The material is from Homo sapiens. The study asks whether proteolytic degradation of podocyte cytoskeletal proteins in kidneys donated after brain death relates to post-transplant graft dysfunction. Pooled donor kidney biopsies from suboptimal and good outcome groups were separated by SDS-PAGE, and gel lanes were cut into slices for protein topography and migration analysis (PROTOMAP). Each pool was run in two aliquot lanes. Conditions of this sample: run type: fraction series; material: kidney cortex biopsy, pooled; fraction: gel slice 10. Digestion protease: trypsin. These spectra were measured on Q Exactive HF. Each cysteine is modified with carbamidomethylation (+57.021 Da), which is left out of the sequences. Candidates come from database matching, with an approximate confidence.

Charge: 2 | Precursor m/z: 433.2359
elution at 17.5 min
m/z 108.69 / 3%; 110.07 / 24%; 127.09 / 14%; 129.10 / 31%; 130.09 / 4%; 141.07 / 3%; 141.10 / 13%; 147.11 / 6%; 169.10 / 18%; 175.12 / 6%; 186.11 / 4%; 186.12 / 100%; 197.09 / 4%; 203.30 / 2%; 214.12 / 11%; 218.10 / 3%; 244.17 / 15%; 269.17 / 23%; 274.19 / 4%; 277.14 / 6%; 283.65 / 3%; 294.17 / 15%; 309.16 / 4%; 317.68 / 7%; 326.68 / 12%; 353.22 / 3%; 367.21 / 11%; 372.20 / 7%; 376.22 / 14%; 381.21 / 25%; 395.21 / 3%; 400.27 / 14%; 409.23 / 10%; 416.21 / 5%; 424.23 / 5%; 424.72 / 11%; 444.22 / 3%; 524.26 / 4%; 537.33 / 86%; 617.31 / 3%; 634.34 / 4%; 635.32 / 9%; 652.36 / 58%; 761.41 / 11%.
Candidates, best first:
#1 NVDHRPK: near certain
Modifications: none
Molecular formula: C36H60N14O11
Intensity explained: 75%
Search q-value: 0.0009
From protein: Guanine nucleotide-binding protein-like 3-like protein (GNL3L, Q9NVN8)
Organism: Homo sapiens
Measured neutral mass: 864.457 Da
Order not shown by the fragments: none
Peak identities: y1 at 147.11, y2 at 244.17, y3 at 400.27, y4 at 537.33, y4^2 at 269.17, y5 at 652.36, y5^2 at 326.68, y6^2 at 376.22, b2 at 214.12, y1-H2O at 129.10, y1-NH3 at 130.09, y5-H2O at 634.34, y5-NH3 at 635.32, y5-H2O^2 at 317.68, y6-H2O^2 at 367.21, b2-NH3 at 197.09, a2 at 186.12, precursor-H2O^2 at 424.23, precursor-NH3^2 at 424.72, int(HR) at 294.17, immonium H at 110.07